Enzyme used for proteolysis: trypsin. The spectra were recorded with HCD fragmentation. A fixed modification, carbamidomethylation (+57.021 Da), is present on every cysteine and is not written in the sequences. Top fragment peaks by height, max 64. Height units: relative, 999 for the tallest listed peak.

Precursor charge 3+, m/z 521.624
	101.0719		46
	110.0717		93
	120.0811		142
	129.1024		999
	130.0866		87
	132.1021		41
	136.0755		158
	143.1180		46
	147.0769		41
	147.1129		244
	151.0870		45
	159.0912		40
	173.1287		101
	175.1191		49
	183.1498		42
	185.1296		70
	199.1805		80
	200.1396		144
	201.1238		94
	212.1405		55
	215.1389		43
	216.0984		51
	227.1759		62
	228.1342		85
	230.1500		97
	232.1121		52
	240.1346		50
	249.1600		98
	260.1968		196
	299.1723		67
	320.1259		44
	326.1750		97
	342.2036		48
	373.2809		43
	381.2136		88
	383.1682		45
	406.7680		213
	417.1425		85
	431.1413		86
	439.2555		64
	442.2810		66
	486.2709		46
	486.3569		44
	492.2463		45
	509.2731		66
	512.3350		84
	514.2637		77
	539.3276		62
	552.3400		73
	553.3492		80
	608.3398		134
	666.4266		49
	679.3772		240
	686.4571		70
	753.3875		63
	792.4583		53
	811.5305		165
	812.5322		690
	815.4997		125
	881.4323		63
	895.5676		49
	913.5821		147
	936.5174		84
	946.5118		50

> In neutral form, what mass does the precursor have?
The m/z less the proton mass (1.00728), all multiplied by 3, is 1561.850 Da.

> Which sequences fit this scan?
* ISGAAGGLGSLAVQYAK	near certain, 99%

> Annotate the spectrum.
immonium Q: 101.07
y1-H2O: 129.10
y1-NH3: 130.09
immonium Y: 136.08
y1: 147.11
a2: 173.13
y2-H2O: 200.14
b2: 201.12
SGA internal: 216.10
GGL internal: 228.13
a3: 230.15
b3-H2O: 240.13
AVQ internal: 299.17
y3: 381.21
a7: 486.27
y4-NH3: 492.25
y4: 509.27
b7: 514.26
y5: 608.34
y6: 679.38
b10-H2O: 753.39
y7: 792.46
y9: 936.52

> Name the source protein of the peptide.
Alcohol dehydrogenase 2 (ADH2, O94038, Candida albicans), residues 176 to 192 (not unique: other genes encoding it, 1).